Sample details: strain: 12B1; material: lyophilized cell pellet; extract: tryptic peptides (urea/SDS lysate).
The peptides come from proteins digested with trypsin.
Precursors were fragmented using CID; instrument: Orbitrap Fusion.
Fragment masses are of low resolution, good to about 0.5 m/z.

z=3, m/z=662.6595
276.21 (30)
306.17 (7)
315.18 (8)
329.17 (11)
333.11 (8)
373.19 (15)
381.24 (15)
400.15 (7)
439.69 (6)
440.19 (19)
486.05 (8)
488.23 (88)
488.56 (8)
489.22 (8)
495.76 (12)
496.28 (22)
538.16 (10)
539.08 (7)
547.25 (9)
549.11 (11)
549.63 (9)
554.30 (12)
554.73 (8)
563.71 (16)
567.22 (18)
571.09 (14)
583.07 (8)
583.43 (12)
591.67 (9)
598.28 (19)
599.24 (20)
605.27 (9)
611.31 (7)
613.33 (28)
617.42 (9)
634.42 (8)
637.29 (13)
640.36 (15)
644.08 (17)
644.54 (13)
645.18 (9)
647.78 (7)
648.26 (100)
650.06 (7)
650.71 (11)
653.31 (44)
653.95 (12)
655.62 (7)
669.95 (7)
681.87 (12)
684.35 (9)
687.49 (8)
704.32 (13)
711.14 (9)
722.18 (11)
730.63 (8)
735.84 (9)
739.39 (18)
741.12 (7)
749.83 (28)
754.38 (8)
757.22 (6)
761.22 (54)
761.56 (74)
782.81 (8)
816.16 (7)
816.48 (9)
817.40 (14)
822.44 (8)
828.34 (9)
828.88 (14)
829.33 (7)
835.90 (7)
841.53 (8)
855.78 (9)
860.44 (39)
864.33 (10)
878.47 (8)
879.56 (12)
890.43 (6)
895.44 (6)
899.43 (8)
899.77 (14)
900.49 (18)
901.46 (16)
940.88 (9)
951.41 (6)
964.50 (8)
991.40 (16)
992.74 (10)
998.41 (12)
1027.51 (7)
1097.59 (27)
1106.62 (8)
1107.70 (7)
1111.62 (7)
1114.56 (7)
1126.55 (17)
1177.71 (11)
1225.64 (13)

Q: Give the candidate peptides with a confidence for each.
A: VKPDGAVADSWVLC[+57.0215]PDTR - very high, 99%

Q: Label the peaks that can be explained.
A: y2 (276.21) | y3-18 (373.19) | y6(2+) (381.24) | b4 (440.19) | y4 (488.23) | b11-18(2+) (554.73) | b11(2+) (563.71) | y9(2+) (567.22) | b12(2+) (613.33) | y5 (648.26) | b13(2+) (669.95) | b14(2+) (749.83) | y6 (761.56) | y15-18(2+) (822.44) | y7 (860.44) | b11 (1126.55) | b12 (1225.64)

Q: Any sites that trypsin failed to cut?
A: Missed sites: 0.

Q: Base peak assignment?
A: mz=648.26; ion=y5; description=the last 5 residues (CPDTR), charge 1+